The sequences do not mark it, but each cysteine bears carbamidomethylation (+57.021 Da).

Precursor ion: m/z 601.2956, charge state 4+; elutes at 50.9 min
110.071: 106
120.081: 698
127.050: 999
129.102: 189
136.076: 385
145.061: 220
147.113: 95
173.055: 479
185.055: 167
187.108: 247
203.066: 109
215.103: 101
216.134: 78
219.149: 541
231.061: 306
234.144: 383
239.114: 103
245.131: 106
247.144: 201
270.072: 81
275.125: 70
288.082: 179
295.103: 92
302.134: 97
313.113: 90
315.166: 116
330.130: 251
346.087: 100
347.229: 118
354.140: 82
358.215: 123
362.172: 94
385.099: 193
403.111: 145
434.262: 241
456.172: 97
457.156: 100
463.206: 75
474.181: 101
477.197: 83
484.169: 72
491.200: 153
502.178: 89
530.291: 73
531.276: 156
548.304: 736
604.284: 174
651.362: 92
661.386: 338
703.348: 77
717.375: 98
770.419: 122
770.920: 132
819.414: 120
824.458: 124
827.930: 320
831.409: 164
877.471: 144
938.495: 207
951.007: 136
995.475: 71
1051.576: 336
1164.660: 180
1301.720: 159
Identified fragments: 548.304 y5, 120.081 imm F, 219.149 int VF-CO, 173.055 b2, 136.076 imm Y, 234.144 y2, 661.386 y6, 1051.576 y9, 827.930 y14 2+, 231.061 int DD, 330.130 int DDV, 187.108 int DV-CO, 434.262 y4, 145.061 a2, 938.495 y8, 247.144 int VF, 385.099 b4-H2O, 129.102 y1-H2O, 1164.660 y10, 288.082 b3, 1301.720 y11, 531.276 y5-NH3, 491.200 int N(deam)THH, 403.111 b4, 877.471 y15 2+, 951.007 y16 2+, 770.920 y13 2+ isotope, 824.458 y7, 770.419 y13 2+, 819.414 y14-NH3 2+, 347.229 y3, 315.166 int LNS, 203.066 int DD-CO, 110.071 imm H, 239.114 int TH, 474.181 a5, 215.103 int DV, 346.087 int DDD, 147.113 y1, 362.172 int DVF, 651.362 y11 2+, 502.178 b5, 477.197 int DDVF, 354.140 int N(deam)TH, 270.072 b3-H2O, 216.134 y2-H2O, 530.291 y5-H2O, 484.169 b5-H2O, 275.125 int HH
Assignment: GDDDVFVN(deam)THHILNYLNSLSK (confidence 99%)
Mods: deamidation on N8
Formula: C106H160N28O36
Monoisotopic mass: 2401.1550 Da
Matched intensity: 79%
Protein's organism: Homo sapiens
Observed mass: 2401.153 Da
Order not fixed by the main ion series: G1-D2, T9-H10

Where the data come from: Source species: Homo sapiens. The protease used was trypsin. Fragmentation was carried out by HCD.